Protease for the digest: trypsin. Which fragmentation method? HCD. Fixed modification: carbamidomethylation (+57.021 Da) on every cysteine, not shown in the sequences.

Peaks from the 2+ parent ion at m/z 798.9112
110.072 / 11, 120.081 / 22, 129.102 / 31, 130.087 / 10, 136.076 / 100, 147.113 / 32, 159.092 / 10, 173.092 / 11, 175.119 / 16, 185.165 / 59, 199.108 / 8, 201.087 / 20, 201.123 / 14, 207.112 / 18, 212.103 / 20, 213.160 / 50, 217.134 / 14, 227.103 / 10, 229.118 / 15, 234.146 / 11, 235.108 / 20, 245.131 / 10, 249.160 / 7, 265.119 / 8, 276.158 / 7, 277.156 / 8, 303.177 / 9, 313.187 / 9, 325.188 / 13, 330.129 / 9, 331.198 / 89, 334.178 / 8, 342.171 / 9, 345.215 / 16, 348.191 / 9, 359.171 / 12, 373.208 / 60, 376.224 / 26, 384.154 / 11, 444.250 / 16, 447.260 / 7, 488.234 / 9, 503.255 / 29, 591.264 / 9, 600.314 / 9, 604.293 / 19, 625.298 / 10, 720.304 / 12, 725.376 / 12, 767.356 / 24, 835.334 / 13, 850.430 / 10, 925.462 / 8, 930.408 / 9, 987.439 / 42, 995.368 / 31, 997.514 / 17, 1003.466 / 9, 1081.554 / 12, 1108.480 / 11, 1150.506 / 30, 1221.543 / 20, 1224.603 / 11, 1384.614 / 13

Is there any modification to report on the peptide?
No reportable modification.

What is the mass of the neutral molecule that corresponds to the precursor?
Result 1595.808 Da; calc: (m/z − 1.00728) × 2.

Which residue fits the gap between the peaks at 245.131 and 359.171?
The gap comes to 114.040. The residue that fits is asparagine (N), residue mass 114.043.

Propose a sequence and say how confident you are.
FPNLQFAYKDPEK
Conf.: confident

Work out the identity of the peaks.
136.08: Imm-Y | 373.21: y(3) | 147.11: y(1) | 129.10: y(1)-H2O | 120.08: Imm-F | 604.29: b(10)-NH3^2 | 997.51: y(8) | 217.13: a(2) | 325.19: internal-PNL | 359.17: b(3) | 725.38: y(12)^2 | 1224.60: b(10) | 130.09: y(1)-NH3 | 850.43: y(7) | 245.13: b(2) | 600.31: b(5) | 488.23: y(4) | 276.16: y(2)

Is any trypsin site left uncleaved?
Missed sites: 1, after K9.

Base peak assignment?
Peak at m/z 136.076, assigned Imm-Y: the immonium ion of tyrosine.